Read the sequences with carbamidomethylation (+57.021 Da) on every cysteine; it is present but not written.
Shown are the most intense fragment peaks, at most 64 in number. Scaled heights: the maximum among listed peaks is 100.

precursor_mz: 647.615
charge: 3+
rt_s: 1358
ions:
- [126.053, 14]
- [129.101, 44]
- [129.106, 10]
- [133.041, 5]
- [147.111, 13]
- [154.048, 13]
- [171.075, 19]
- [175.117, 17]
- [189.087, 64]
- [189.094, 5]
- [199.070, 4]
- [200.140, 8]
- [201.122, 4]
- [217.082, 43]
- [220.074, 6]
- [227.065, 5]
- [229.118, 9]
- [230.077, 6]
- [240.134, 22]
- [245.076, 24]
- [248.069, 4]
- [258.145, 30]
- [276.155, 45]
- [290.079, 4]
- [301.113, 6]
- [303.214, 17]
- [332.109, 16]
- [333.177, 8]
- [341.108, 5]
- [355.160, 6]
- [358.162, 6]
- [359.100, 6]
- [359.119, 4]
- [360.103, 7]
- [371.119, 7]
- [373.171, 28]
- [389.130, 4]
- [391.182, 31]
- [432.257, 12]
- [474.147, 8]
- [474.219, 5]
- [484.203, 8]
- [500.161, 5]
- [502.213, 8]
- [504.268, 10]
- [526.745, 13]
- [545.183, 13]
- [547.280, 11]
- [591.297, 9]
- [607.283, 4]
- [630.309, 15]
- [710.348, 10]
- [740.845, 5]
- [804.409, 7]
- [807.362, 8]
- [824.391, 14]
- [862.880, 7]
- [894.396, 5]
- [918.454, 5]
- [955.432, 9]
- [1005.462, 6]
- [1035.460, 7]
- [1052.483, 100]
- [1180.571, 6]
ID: SEDEDNAKPMNYDEKR
Confidence in the match: firm, 99%
Mods: none; Chemical formula: C78H121N23O33S; Calculated monoisotopic mass: 1939.8218 Da; Share of listed intensity explained: 59%; Backbone bonds with an ion: 12 of 15; Source protein: Bromodomain testis-specific protein (BRDT, Q58F21)
Identified fragments: 175.117 (y1); 189.087 (a2); 199.070 (b2-H2O); 200.140 (internal AK); 217.082 (b2); 227.065 (internal ED-H2O); 230.077 (internal DN); 240.134 (internal EK-H2O); 245.076 (internal ED); 258.145 (internal EK); 301.113 (internal DNA); 303.214 (y2); 332.109 (b3); 341.108 (internal EDN-H2O); 355.160 (internal DEK-H2O); 359.119 (internal EDN); 360.103 (internal DED); 373.171 (internal DEK); 432.257 (y3); 474.147 (internal DEDN); 526.745 (y8²⁺); 547.280 (y4); 710.348 (y5); 740.845 (y12²⁺); 807.362 (y6-NH3); 824.391 (y6); 862.880 (y14²⁺); 955.432 (y7); 1035.460 (y8-NH3); 1052.483 (y8); 1180.571 (y9)

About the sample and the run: In terms of species, the sample is from Homo sapiens. Recorded for this sample: clinical group: histologically normal; time: adult; material: testis; extract: basic reversed-phase peptide fractionation; method: basic reversed-phase fractionation, LTQ Orbitrap Elite; fraction: 09. Protease for the digest: trypsin. Fragmentation by HCD.